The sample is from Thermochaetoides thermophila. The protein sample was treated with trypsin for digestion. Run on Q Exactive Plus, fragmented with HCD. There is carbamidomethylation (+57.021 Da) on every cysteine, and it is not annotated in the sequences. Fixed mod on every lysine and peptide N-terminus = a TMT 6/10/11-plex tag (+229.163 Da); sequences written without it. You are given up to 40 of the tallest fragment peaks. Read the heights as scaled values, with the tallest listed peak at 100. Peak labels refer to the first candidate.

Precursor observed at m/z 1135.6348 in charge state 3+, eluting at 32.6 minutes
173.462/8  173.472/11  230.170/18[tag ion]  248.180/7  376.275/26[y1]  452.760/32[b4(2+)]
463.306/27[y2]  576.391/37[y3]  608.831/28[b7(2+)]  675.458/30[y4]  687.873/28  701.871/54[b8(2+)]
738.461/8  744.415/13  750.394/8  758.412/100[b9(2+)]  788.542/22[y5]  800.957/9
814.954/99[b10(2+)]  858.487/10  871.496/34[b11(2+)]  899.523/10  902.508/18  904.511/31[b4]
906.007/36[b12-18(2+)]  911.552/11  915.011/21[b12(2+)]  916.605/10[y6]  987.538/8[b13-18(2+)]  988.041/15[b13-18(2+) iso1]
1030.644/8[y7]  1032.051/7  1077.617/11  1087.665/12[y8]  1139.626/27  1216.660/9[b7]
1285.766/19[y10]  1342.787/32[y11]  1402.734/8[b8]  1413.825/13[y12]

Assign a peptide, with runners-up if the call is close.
{"SDKDPTNWLLISYAGPTGNQLVLSK": "confident, 99%"}